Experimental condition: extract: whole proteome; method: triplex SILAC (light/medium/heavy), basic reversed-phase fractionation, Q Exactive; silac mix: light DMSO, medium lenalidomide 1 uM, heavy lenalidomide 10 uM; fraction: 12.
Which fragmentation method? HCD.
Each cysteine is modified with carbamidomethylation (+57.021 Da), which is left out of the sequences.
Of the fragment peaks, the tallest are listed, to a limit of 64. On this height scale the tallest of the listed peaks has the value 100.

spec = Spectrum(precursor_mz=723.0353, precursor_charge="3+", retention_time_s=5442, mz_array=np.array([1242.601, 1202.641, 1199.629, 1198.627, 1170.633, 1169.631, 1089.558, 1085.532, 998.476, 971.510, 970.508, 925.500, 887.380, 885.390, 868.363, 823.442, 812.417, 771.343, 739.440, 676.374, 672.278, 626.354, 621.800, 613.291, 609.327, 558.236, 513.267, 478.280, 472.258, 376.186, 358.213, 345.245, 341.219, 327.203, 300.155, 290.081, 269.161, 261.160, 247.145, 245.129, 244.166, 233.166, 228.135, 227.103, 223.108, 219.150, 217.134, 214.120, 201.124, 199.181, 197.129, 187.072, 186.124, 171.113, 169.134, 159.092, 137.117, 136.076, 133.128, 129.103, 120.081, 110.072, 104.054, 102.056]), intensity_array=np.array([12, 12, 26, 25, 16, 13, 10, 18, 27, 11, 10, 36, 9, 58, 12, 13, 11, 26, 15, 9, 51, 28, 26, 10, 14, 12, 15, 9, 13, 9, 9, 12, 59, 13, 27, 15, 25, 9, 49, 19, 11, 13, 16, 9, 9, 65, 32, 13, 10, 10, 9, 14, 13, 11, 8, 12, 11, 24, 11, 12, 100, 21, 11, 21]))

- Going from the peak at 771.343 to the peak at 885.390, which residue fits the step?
  The step is 114.047; asparagine (N) has residue mass 114.043 and matches it.

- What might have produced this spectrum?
  LGEINVIGEPFLNVNCEHI
How sure: 0.99

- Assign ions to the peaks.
  imm E	102.056
imm H	110.072
imm F	120.081
b2	171.113
internal NV-CO	186.124
internal GE	187.072
internal NV	214.120
internal PF-CO	217.134
internal EP	227.103
internal IN	228.135
internal FL-CO	233.166
internal PF	245.129
internal FL	261.160
y2	269.161
internal CE	290.081
b3	300.155
internal INV	327.203
internal PFL	358.213
internal PFLN	472.258
y4	558.236
b6-NH3	609.327
y10-NH3++	613.291
y10++	621.800
b6	626.354
y5	672.278
b7	739.440
y6	771.343
y7-NH3	868.363
y7	885.390
b9	925.500
y8	998.476
b11	1169.631
b11 M+1	1170.633
y10	1242.601

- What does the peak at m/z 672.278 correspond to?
  At m/z 672.278: y5, corresponding to the last 5 residues (NCEHI), charge 1+.

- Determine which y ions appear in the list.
  y2, y4, y5, y6, y7, y8 and y10.